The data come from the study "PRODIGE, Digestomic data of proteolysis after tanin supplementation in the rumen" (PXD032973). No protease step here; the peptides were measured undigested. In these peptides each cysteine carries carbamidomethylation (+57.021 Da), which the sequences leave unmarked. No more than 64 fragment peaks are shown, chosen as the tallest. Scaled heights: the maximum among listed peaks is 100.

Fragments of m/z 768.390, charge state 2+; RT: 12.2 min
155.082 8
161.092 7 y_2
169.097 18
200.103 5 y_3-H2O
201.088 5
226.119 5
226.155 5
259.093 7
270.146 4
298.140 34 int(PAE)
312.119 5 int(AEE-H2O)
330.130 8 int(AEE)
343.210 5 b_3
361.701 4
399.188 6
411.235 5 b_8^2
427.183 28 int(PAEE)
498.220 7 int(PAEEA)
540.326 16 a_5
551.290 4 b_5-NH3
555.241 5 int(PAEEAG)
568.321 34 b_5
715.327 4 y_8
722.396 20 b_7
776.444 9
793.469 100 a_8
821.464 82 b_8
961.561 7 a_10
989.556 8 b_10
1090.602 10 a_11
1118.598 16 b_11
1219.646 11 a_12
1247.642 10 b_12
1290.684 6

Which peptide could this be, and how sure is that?
RVSPQPGVPAEEAGAA
Estimated confidence: 0.99

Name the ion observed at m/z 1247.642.
m/z 1247.642 is assigned as b_12, that is, the first 12 residues (RVSPQPGVPAEE), charge 1+.